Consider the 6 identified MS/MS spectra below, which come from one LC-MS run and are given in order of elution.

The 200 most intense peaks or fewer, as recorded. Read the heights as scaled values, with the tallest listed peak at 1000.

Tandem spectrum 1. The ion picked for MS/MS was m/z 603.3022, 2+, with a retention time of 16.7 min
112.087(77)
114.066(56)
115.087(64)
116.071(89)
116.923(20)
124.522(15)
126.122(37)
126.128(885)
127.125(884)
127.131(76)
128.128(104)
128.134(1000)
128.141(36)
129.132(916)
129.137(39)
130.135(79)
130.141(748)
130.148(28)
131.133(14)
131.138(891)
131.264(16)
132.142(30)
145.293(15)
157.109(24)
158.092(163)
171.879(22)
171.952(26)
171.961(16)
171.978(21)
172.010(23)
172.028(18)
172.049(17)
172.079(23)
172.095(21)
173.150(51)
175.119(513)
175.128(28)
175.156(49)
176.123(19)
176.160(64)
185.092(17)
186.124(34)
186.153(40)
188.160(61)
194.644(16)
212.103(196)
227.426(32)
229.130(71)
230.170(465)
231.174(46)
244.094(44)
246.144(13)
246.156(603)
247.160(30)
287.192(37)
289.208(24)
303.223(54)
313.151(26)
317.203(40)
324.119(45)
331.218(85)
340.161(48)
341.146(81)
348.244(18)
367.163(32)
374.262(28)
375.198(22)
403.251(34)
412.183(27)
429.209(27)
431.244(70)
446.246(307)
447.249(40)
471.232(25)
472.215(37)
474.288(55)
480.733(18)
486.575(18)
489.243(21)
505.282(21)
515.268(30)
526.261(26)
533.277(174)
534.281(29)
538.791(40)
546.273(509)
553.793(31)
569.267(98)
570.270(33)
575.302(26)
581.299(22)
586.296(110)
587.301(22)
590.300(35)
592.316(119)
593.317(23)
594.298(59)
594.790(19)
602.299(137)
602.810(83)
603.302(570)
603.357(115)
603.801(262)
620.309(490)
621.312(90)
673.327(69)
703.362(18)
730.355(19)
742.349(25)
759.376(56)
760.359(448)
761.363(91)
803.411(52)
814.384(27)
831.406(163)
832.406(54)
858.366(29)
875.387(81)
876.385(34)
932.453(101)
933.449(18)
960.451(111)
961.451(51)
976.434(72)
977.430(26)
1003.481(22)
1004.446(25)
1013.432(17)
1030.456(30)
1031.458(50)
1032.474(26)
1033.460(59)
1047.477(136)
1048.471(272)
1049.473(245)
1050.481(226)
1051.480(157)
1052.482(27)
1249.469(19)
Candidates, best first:
1. [TMT6plex]-TDSSPNQ[Deamidated]AR	near certain
Molecular formula: C45[13C]4H81N14[15N]O20
Backbone bonds with an ion: 8 of 8
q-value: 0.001
From protein: Polypyrimidine tract-binding protein 1 (PTBP1, P26599)
Position in protein: 138-146
Observed mass: 1204.590 Da
Order not fixed by the main ion series: none
Ion assignments: imm. R-NH3 112.087; reporter 126.122; reporter 126.128; reporter 127.125; reporter 127.131; reporter 128.128; reporter 128.134; reporter 128.141; reporter 129.132; reporter 129.137; reporter 130.135; reporter 130.141; reporter 130.148; reporter 131.133; reporter 131.138; reporter isotope 132.142; y(1)-H2O 157.109; y(1)-NH3 158.092; y(1) 175.119; y(1) isotope 176.123; SP internal 185.092; PN internal 212.103; y(2)-NH3 229.130; whole tag 230.170; whole tag isotope 231.174; NQ[Deamidated] internal 244.094; y(2) 246.156; y(2) isotope 247.160; a(1) 303.223; b(1) 331.218; PNQ[Deamidated] internal 341.146; y(3) 375.198; PNQ[Deamidated]A internal 412.183; b(2) 446.246; b(2) isotope 447.249; y(4)-H2O 471.232; y(4)-NH3 472.215; y(4) 489.243; a(3) 505.282; b(3)-H2O 515.268; b(3) 533.277; b(3) isotope 534.281; y(5)-NH3 569.267; y(5)-NH3 isotope 570.270; y(5) 586.296; y(5) isotope 587.301; a(4) 592.316; a(4) isotope 593.317; parent-H2O++ 594.298; parent-NH3++ 594.790; parent++ 603.302; parent++ isotope 603.801; b(4) 620.309; b(4) isotope 621.312; y(6) 673.327; y(7)-H2O 742.349; y(7) 760.359; y(7) isotope 761.363; a(6) 803.411; b(6)-NH3 814.384; b(6) 831.406; b(6) isotope 832.406; y(8)-NH3 858.366; y(8) 875.387; y(8) isotope 876.385; a(7) 932.453; a(7) isotope 933.449; b(7) 960.451; b(7) isotope 961.451

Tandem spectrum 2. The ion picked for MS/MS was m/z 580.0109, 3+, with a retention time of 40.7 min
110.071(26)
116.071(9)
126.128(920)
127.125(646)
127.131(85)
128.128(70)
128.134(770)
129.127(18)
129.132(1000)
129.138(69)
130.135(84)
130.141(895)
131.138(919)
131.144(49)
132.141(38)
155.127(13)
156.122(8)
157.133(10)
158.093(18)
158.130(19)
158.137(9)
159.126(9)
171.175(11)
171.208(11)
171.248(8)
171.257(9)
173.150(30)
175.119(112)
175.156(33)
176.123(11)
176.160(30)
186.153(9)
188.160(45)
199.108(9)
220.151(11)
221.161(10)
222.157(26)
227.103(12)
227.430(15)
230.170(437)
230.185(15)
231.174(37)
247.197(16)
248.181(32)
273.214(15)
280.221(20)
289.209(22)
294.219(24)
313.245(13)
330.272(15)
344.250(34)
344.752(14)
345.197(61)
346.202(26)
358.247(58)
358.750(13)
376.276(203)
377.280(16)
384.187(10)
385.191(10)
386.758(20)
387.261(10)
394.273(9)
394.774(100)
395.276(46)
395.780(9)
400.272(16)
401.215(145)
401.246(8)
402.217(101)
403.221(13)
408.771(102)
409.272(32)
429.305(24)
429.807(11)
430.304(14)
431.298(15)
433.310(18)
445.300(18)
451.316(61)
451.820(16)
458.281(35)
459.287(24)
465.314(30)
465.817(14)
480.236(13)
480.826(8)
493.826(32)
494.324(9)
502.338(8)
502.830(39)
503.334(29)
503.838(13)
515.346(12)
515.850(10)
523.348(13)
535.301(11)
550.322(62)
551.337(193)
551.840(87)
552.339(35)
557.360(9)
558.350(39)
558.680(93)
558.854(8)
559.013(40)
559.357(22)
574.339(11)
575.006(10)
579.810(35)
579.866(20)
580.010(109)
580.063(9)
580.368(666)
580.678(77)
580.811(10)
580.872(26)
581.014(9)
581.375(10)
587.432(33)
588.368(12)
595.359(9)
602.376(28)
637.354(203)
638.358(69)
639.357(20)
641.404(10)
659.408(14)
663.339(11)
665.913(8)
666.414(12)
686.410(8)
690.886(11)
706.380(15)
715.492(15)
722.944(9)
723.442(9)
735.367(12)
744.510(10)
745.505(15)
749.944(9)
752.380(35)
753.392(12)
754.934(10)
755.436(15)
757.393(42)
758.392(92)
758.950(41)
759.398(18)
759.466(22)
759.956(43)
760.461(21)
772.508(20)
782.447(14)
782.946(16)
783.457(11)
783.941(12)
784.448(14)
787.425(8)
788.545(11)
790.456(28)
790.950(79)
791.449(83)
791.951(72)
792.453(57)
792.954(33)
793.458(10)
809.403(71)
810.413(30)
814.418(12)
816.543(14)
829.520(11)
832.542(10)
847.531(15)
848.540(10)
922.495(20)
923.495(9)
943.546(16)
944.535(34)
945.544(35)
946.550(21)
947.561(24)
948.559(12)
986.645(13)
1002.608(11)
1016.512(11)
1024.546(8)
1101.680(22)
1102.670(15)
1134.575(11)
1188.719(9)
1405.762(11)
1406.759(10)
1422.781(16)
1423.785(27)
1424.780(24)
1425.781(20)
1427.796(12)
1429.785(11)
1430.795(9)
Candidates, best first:
1. [+229.1629]-K[+229.1629]QTIGN[+0.9840]SC[+71.0371]K[+229.1629]	very likely
From protein: Eukaryotic translation initiation factor 5 (EIF5, P55010)
Position in protein: 115-123
Observed mass: 1737.011 Da
Ion assignments: reporter 126.128; reporter 127.125; reporter 127.131; reporter 128.128; reporter 128.134; reporter 129.127; reporter 129.132; reporter 129.138; reporter 130.135; reporter 130.141; reporter 131.138; reporter 131.144; reporter isotope 132.141; whole tag 230.170; whole tag isotope 231.174; b(1)++ 294.219; b(2)++ 358.247; b(2)++ isotope 358.750; y(1) 376.276; y(1) isotope 377.280; b(3)++ 408.771; b(3)++ isotope 409.272; b(4)++ 465.314; b(4)++ isotope 465.817; b(5)++ 493.826; b(5)++ isotope 494.324; y(2) 550.322; b(6)++ 551.337; b(6)++ isotope 551.840; b(6)++ 2nd isotope 552.339; parent-NH3+++ 574.339; parent+++ 580.010; b(1) 587.432; y(3) 637.354; y(3) isotope 638.358; y(3) 2nd isotope 639.357; b(2) 715.492; y(4)-NH3 735.367; y(4) 752.380; a(3) 788.545; y(5) 809.403; y(5) isotope 810.413; b(3) 816.543; y(6) 922.495; y(6) isotope 923.495; b(5) 986.645; b(6) 1101.680; y(8)-NH3 1134.575; b(7) 1188.719

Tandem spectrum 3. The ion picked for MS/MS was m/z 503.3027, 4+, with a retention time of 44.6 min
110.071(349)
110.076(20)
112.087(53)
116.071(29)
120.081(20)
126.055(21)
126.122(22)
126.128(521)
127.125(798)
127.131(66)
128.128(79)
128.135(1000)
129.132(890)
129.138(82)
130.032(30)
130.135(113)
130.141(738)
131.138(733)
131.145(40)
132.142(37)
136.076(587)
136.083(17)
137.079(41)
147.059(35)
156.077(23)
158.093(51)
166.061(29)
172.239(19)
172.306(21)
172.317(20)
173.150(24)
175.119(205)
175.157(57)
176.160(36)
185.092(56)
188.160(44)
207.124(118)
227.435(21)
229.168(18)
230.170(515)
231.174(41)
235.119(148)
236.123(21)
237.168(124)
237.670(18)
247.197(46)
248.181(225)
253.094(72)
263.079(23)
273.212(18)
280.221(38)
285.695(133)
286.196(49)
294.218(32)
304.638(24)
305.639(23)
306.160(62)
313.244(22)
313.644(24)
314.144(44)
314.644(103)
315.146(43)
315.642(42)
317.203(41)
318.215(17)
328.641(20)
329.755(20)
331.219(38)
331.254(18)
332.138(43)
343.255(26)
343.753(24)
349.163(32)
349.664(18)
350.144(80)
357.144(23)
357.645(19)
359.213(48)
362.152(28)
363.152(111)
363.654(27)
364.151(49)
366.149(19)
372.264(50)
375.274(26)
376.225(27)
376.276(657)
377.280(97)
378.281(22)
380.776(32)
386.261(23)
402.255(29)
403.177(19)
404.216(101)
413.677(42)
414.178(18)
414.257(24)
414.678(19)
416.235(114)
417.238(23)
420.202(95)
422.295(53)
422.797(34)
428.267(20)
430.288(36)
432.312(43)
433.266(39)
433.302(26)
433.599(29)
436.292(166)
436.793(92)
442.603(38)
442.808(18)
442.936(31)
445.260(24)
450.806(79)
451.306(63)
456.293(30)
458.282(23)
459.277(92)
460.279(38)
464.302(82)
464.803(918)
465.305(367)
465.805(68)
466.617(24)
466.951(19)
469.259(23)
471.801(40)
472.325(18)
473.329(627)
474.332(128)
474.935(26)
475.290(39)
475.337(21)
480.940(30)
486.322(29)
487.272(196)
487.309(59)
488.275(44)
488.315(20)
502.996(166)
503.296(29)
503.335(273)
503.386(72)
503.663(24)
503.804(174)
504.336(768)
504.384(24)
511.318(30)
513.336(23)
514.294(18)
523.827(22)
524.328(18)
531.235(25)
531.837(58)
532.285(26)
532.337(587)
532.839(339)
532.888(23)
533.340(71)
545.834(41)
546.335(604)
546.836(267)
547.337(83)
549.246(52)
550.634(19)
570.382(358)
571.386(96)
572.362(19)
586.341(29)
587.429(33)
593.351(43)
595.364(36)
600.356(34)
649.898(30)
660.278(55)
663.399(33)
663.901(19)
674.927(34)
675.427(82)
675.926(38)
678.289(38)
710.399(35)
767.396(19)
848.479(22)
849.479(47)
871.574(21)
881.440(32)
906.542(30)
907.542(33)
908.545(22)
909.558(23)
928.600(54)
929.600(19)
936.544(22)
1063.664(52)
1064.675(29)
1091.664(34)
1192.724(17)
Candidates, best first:
1. [TMT6plex]-K[TMT6plex]VGQGYPHDPPK[TMT6plex]	very likely
Molecular formula: C84[13C]12H151N20[15N]3O23
Backbone bonds with an ion: 8 of 11
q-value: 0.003
From protein: NEDD8-conjugating enzyme Ubc12 (UBE2M, P61081)
Position in protein: 81-92
Observed mass: 2009.182 Da
Specificity: one end was not made by the enzyme
Order not fixed by the main ion series: V2-G3, P7-D9
Ion assignments: imm. H 110.071; reporter 126.122; reporter 126.128; reporter 127.125; reporter 127.131; reporter 128.128; reporter 128.135; reporter 129.132; reporter 129.138; reporter 130.135; reporter 130.141; reporter 131.138; reporter 131.145; reporter isotope 132.142; imm. Y 136.076; imm. Y isotope 137.079; PH-CO internal 207.124; whole tag 230.170; whole tag isotope 231.174; PH internal 235.119; PH internal isotope 236.123; y(2)++ 237.168; y(2)++ isotope 237.670; HD internal 253.094; y(3)++ 285.695; y(3)++ isotope 286.196; b(1)++ 294.218; PHD internal 350.144; b(3)++ 372.264; y(1) 376.276; y(1) isotope 377.280; y(1) 2nd isotope 378.281; b(4)++ 436.292; b(4)++ isotope 436.793; b(5)-NH3++ 456.293; b(5)++ 464.803; b(5)++ isotope 465.305; b(5)++ 2nd isotope 465.805; y(2) 473.329; y(2) isotope 474.332; y(2) 2nd isotope 475.337; b(9)+++ 480.940; parent++++ 503.296; b(6)++ 546.335; b(6)++ isotope 546.836; b(6)++ 2nd isotope 547.337; y(3) 570.382; y(3) isotope 571.386; b(1) 587.429; b(4) 871.574; b(5) 928.600; b(5) isotope 929.600; a(6) 1063.664; a(6) isotope 1064.675; b(6) 1091.664

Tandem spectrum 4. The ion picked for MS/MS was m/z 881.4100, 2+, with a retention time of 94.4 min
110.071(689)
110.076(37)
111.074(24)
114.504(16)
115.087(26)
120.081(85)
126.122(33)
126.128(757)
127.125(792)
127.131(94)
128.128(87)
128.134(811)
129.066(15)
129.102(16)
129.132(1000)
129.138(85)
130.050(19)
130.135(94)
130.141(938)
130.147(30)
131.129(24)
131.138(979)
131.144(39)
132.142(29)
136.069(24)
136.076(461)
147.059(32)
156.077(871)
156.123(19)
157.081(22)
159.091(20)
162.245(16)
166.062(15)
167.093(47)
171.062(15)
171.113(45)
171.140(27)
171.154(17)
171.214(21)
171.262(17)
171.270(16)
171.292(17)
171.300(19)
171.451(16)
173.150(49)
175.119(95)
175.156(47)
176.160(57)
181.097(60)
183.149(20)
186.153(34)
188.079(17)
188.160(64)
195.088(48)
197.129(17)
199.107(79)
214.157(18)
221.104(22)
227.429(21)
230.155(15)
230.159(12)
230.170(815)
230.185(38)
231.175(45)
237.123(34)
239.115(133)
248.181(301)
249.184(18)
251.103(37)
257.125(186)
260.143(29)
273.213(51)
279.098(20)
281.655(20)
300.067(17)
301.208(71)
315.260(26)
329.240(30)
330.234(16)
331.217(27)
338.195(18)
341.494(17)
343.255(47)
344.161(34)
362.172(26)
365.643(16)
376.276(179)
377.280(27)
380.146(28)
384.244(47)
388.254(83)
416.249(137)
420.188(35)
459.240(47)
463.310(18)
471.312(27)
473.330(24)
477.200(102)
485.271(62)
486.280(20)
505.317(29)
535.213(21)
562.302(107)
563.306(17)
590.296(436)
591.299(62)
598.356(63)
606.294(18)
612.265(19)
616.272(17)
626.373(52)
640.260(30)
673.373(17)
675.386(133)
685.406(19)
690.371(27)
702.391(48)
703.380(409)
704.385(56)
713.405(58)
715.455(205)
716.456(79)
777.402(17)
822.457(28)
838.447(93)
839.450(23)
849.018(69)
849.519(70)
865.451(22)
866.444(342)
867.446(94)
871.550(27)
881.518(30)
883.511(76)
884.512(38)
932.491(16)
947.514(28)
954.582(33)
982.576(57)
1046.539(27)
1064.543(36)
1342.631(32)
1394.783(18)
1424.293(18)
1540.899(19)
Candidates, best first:
1. [+229.1629]-WC[+71.0371]IYPTYDYTH	very likely
From protein: Glutamine--tRNA ligase (QARS1, P47897)
Position in protein: 432-442
Observed mass: 1760.805 Da
Ion assignments: imm. H 110.071; imm. H isotope 111.074; reporter 126.122; reporter 126.128; reporter 127.125; reporter 127.131; reporter 128.128; reporter 128.134; reporter 129.132; reporter 129.138; reporter 130.135; reporter 130.141; reporter 130.147; reporter 131.138; reporter 131.144; reporter isotope 132.142; imm. Y 136.076; y(1) 156.077; y(1) isotope 157.081; imm. W 159.091; PT-CO internal 171.113; PT-H2O internal 181.097; PT internal 199.107; whole tag 230.170; whole tag isotope 231.175; y(2)-H2O 239.115; YD-CO internal 251.103; y(2) 257.125; YD internal 279.098; YPT-H2O internal 344.161; YPT internal 362.172; TYD internal 380.146; a(1) 388.254; b(1) 416.249; y(3) 420.188; PTYD internal 477.200; y(4) 535.213; a(2) 562.302; a(2) isotope 563.306; b(2) 590.296; b(2) isotope 591.299; PTYDY internal 640.260; a(3) 675.386; b(3) 703.380; b(3) isotope 704.385; a(4) 838.447; a(4) isotope 839.450; b(4) 866.444; b(4) isotope 867.446; b(6)-H2O 1046.539; b(6) 1064.543; b(8) 1342.631

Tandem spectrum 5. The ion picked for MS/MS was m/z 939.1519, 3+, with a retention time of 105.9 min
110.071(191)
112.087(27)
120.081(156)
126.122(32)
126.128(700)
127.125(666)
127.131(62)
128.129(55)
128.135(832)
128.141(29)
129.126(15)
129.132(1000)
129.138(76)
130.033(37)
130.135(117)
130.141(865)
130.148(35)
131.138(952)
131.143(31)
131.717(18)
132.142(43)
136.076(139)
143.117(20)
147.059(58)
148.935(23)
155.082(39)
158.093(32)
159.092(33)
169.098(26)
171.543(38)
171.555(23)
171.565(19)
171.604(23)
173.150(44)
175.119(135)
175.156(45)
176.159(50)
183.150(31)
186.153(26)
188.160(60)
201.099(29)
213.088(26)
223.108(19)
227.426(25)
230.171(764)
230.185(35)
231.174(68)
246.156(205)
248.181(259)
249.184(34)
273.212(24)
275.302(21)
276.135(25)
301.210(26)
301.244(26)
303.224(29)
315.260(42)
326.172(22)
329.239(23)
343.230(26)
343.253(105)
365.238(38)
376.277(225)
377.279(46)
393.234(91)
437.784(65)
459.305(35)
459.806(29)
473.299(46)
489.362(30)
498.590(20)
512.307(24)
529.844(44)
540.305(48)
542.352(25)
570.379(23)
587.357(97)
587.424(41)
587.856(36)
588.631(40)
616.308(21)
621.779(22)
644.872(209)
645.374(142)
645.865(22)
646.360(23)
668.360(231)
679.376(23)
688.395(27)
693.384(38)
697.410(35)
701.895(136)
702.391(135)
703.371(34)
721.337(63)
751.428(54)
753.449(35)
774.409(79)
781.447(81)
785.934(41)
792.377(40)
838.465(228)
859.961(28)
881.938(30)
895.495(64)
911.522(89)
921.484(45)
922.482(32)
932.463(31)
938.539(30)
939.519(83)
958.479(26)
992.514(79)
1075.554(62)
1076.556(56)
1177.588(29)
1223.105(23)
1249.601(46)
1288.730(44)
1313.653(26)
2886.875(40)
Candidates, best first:
1. [+229.1629]-K[+229.1629]IC[+71.0371]ALDDNVC[+71.0371]M[+15.9949]AFAGLTADAR picked at isotope +1	very likely
From protein: Proteasome subunit alpha type-7 (PSMA7, O14818)
Position in protein: 61-81
Observed mass: 2814.434 Da (M+1 peak)
Ion assignments: imm. R-NH3 112.087; imm. F 120.081; reporter 126.122; reporter 126.128; reporter 127.125; reporter 127.131; reporter 128.129; reporter 128.135; reporter 128.141; reporter 129.126; reporter 129.132; reporter 129.138; reporter 130.135; reporter 130.141; reporter 130.148; reporter 131.138; reporter 131.143; reporter isotope 132.142; y(1)-NH3 158.093; y(1) 175.119; whole tag 230.171; whole tag isotope 231.174; y(2) 246.156; FAG internal 276.135; b(3)++ 437.784; b(4)++ 473.299; b(5)++ 529.844; b(6)++ 587.357; b(1) 587.424; b(6)++ isotope 587.856; b(7)++ 644.872; b(7)++ isotope 645.374; y(6) 646.360; b(8)-NH3++ 693.384; b(8)++ 701.895; b(8)++ isotope 702.391; y(7) 703.371; b(9)++ 751.428; y(8) 774.409; b(10)++ 838.465; y(9) 921.484; y(9) isotope 922.482; y(10) 992.514; y(11)-CH4SO 1075.554; y(11)-CH4SO isotope 1076.556; y(12)-CH4SO 1249.601; b(7) 1288.730

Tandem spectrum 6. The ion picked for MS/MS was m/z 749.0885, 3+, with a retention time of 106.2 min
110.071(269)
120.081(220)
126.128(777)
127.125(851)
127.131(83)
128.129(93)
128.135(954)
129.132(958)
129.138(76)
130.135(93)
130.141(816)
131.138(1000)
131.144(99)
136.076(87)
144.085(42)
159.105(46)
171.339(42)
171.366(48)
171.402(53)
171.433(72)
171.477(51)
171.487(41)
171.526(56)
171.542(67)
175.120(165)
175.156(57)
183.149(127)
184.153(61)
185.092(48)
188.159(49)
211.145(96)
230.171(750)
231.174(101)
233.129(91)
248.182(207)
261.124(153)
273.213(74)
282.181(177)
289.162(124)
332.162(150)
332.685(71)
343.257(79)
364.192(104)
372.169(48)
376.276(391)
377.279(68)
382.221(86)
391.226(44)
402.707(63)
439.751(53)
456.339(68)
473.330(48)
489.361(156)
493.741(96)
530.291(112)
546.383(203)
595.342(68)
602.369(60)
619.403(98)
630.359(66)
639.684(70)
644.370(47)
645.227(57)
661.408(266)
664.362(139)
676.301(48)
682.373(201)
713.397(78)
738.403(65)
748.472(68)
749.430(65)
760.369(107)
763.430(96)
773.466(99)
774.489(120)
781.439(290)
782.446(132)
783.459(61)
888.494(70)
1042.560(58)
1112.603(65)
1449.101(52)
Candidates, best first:
1. [TMT6plex]-HEVSVPYAMNLLN[Deamidated]GIK[TMT6plex] picked at isotope +1	very likely
Molecular formula: C96[13C]8H168N22[15N]2O28S
Backbone bonds with an ion: 10 of 15
From protein: RNA-binding protein 7 (RBM7, Q9Y580)
Position in protein: 59-74
Observed mass: 2244.244 Da (M+1 peak)
Order not fixed by the main ion series: H1-V3, Y7-A8, M9-L11
Ion assignments: imm. H 110.071; reporter 126.128; reporter 127.125; reporter 127.131; reporter 128.129; reporter 128.135; reporter 129.132; reporter 129.138; reporter 130.135; reporter 130.141; reporter 131.138; reporter 131.144; imm. Y 136.076; whole tag 230.171; whole tag isotope 231.174; PYA internal 332.162; b(4)-H2O++ 332.685; y(1) 376.276; y(1) isotope 377.279; b(5)-H2O++ 382.221; b(5)++ 391.226; b(6)++ 439.751; y(2) 489.361; y(3) 546.383; b(3) 595.342; y(4) 661.408; b(4)-H2O 664.362; b(4) 682.373; b(5)-H2O 763.430; y(5) 774.489; b(5) 781.439; b(5) isotope 782.446; b(8) 1112.603

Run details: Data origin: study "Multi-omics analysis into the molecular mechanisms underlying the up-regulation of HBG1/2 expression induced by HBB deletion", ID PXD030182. organism=Homo sapiens. Recorded for this sample: strain: HUDEP2; material: cells; mixed conditions: wild type and HBB knockout. For digestion, trypsin was used. Spectra from LTQ Orbitrap, fragmentation method HCD.